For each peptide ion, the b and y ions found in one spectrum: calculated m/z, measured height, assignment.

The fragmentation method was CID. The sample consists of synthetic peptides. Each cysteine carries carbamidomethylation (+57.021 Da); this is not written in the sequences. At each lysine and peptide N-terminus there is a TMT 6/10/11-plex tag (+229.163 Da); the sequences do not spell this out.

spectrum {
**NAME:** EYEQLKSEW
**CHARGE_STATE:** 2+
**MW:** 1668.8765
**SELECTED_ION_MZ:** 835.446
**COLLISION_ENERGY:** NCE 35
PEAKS
359.213 140 "b1"
522.276 80 "b2"
574.811 10 "y7++"
625.363 240 "b6++"
651.319 190 "b3"
656.343 10 "y8++"
668.879 140 "b7++"
733.401 999 "b8++"
778.430 170 "y4"
779.377 220 "b4"
891.514 100 "y5"
892.461 160 "b5"
1019.572 130 "y6"
1148.615 90 "y7"
1249.719 10 "b6"
1311.678 150 "y8"
}

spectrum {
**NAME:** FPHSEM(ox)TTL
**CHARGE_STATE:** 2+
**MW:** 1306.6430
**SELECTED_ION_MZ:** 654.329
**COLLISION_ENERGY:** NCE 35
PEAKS
233.150 17 "y2"
349.695 100 "b4++"
377.239 266 "b1"
414.216 266 "b5++"
474.291 33 "b2"
481.233 83 "y4"
487.734 999 "b6++"
538.258 366 "b7++"
588.781 416 "b8++"
610.275 67 "y5"
611.350 583 "b3"
697.307 50 "y6"
698.382 183 "b4"
827.425 400 "b5"
931.419 216 "y8"
974.460 117 "b6"
1075.508 33 "b7"
}

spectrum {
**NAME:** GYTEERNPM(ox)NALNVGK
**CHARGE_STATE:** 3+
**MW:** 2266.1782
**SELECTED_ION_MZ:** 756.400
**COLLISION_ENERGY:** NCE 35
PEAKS
433.297 400 "y2"
532.366 200 "y3"
540.270 400 "b7++"
646.409 400 "y4"
680.345 599 "b4"
729.906 999 "y11++"
794.427 599 "y12++"
809.388 200 "b5"
811.396 200 "b12++"
868.417 200 "b13++"
}

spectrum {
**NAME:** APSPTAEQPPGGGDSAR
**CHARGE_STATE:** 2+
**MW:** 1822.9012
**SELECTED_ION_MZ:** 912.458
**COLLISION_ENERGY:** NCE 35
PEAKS
301.207 220 "b1"
333.188 210 "y3"
398.260 20 "b2"
485.292 120 "b3"
505.237 20 "y5"
562.258 30 "y6"
619.279 80 "y7"
670.315 100 "y14++"
683.393 60 "b5"
713.831 10 "y15++"
716.332 130 "y8"
754.430 80 "b6"
762.358 190 "y16++"
813.385 859 "y9"
883.472 350 "b7"
941.444 160 "y10"
1011.531 659 "b8"
1070.486 100 "y11"
1108.584 50 "b9"
1141.523 100 "y12"
1242.571 20 "y13"
1262.658 30 "b11"
1319.679 20 "b12"
1339.624 230 "y14"
1376.701 10 "b13"
1426.656 50 "y15"
1491.728 310 "b14"
1523.708 999 "y16"
1578.760 10 "b15"
1649.797 60 "b16"
}

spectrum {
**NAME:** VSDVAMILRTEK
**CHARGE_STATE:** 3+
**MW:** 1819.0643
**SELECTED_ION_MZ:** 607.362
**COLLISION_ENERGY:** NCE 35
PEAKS
329.239 50 "b1"
376.276 160 "y1"
416.271 20 "b2"
438.279 20 "y5++"
494.821 10 "y6++"
505.318 70 "y2"
531.298 280 "b3"
560.341 20 "y7++"
595.860 20 "y8++"
630.366 40 "b4"
645.394 669 "y9++"
658.384 20 "b10++"
701.403 120 "b5"
702.908 80 "y10++"
722.905 100 "b11++"
746.424 320 "y11++"
762.467 20 "y4"
832.444 999 "b6"
945.528 60 "b7"
1058.612 30 "b8"
}

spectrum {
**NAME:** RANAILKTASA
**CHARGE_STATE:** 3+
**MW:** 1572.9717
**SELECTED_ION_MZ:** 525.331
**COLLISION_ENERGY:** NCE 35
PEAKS
177.087 33 "y2"
248.124 33 "y3"
286.179 49 "b3++"
321.698 115 "b4++"
378.240 115 "b5++"
386.271 49 "b1"
410.260 82 "y6++"
434.782 164 "b6++"
457.308 246 "b2"
466.803 999 "y7++"
571.351 33 "b3"
613.411 360 "b7++"
642.388 49 "b4"
663.935 180 "b8++"
699.453 295 "b9++"
706.430 180 "y5"
742.969 65 "b10++"
755.473 65 "b5"
819.514 147 "y6"
868.557 33 "b6"
932.598 33 "y7"
1003.635 16 "y8"
}

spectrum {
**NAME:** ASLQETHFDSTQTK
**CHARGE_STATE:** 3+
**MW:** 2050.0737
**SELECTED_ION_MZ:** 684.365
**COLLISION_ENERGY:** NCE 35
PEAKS
239.165 30 "y2++"
301.207 20 "b1"
376.276 220 "y1"
388.239 40 "b2"
454.748 10 "y6++"
477.323 519 "y2"
498.769 709 "b7++"
501.323 110 "b3"
528.282 30 "y7++"
572.303 340 "b8++"
596.812 290 "y8++"
605.382 350 "y3"
629.817 999 "b9++"
647.335 360 "y9++"
673.333 250 "b10++"
706.430 370 "y4"
711.857 20 "y10++"
723.857 80 "b11++"
758.425 539 "b5"
775.886 70 "y11++"
787.886 380 "b12++"
793.462 470 "y5"
832.428 20 "y12++"
838.410 100 "b13++"
859.472 490 "b6"
875.944 50 "y13++"
908.489 629 "y6"
996.531 90 "b7"
1055.557 430 "y7"
1192.616 30 "y8"
}

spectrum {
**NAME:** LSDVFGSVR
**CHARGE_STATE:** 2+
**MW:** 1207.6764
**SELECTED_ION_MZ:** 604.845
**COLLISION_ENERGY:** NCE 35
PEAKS
175.119 30 "y1"
274.187 30 "y2"
343.254 90 "b1"
361.219 10 "y3"
418.241 30 "y4"
430.286 50 "b2"
545.313 999 "b3"
565.309 60 "y5"
644.382 140 "b4"
664.378 879 "y6"
779.405 50 "y7"
791.450 100 "b5"
848.472 80 "b6"
866.437 160 "y8"
935.504 120 "b7"
1034.572 100 "b8"
}

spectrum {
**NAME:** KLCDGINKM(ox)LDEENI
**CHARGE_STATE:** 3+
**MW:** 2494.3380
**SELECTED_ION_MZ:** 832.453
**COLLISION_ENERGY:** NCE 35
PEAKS
294.218 20 "b1++"
350.760 10 "b2++"
430.775 40 "b3++"
488.289 999 "b4++"
504.230 10 "y4"
516.799 50 "b5++"
573.341 70 "b6++"
587.428 20 "b1"
619.257 10 "y5"
630.363 80 "b7++"
700.512 20 "b2"
732.341 20 "y6"
808.992 130 "b8++"
818.409 40 "y12++"
879.376 10 "y7"
882.509 30 "b9++"
939.051 50 "b10++"
954.966 10 "y14++"
975.570 40 "b4"
996.565 160 "b11++"
1061.086 70 "b12++"
1125.608 90 "b13++"
1145.675 30 "b6"
1182.629 60 "b14++"
1236.634 10 "y8"
1350.677 30 "y9"
1520.783 120 "y11"
}

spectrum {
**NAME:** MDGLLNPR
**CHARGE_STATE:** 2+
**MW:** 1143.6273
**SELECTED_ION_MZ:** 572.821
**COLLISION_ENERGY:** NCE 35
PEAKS
175.119 40 "y1"
272.172 120 "y2"
335.206 10 "y6++"
361.211 80 "b1"
386.215 40 "y3"
476.238 849 "b2"
499.299 50 "y4"
533.259 50 "b3"
612.383 20 "y5"
646.343 210 "b4"
669.404 999 "y6"
759.427 270 "b5"
784.431 180 "y7"
873.470 599 "b6"
970.523 40 "b7"
}

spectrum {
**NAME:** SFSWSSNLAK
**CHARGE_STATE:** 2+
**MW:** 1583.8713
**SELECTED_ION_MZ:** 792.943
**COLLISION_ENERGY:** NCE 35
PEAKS
317.202 230 "b1"
376.276 490 "y1"
447.313 420 "y2"
464.271 260 "b2"
517.795 20 "y7++"
551.303 509 "b3"
560.397 220 "y3"
561.311 40 "y8++"
634.845 20 "y9++"
674.440 240 "y4"
737.382 380 "b4"
761.472 529 "y5"
824.414 250 "b5"
848.504 999 "y6"
911.446 120 "b6"
1025.489 360 "b7"
1034.583 549 "y7"
1121.615 460 "y8"
1138.573 360 "b8"
1209.610 420 "b9"
1268.684 280 "y9"
}

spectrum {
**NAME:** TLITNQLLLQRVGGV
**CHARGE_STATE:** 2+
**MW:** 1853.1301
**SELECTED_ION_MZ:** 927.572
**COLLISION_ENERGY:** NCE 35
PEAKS
331.218 239 "b1"
444.302 507 "b2"
487.299 313 "y5"
557.386 567 "b3"
598.859 30 "y11++"
615.357 194 "y6"
649.383 15 "y12++"
658.434 253 "b4"
728.441 492 "y7"
762.467 865 "y14++"
772.477 268 "b5"
812.011 298 "b12++"
840.522 343 "b13++"
841.525 477 "y8"
869.033 686 "b14++"
900.535 477 "b6"
954.609 313 "y9"
1013.619 492 "b7"
1082.668 343 "y10"
1126.703 567 "b8"
1196.711 432 "y11"
1239.787 298 "b9"
1297.759 999 "y12"
1367.846 134 "b10"
1410.843 432 "y13"
1523.927 343 "y14"
1680.037 45 "b13"
}

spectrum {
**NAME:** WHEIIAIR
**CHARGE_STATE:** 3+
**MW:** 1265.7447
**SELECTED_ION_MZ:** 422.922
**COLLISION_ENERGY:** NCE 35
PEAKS
175.119 50 "y1"
236.666 30 "y4++"
277.158 180 "b2++"
288.203 50 "y2"
293.208 10 "y5++"
341.679 999 "b3++"
359.240 290 "y3"
398.221 609 "b4++"
454.763 120 "b5++"
472.324 659 "y4"
490.282 80 "b6++"
553.308 270 "b2"
585.408 340 "y5"
682.351 120 "b3"
714.451 90 "y6"
795.435 20 "b4"
}